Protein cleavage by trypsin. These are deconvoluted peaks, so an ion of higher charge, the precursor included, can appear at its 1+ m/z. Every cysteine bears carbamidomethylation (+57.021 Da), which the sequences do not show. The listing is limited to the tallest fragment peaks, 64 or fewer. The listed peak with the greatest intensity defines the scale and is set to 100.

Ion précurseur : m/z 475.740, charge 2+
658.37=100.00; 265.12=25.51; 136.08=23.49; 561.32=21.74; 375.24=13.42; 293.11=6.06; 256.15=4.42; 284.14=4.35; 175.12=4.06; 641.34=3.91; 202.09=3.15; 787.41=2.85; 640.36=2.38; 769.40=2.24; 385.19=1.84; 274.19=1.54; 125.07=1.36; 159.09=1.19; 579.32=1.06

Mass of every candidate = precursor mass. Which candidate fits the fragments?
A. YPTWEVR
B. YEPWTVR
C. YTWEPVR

Answer: B

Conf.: almost certain, 99%
Annotation: 136.08: imm. Y, 159.09: imm. W, 175.12: y1, 256.15: internal PW-CO, 265.12: a2, 274.19: y2, 284.14: internal PW, 293.11: b2, 375.24: y3, 385.19: internal PWT, 561.32: y4, 640.36: y5-H2O, 641.34: y5-NH3, 658.37: y5, 769.40: y6-H2O, 787.41: y6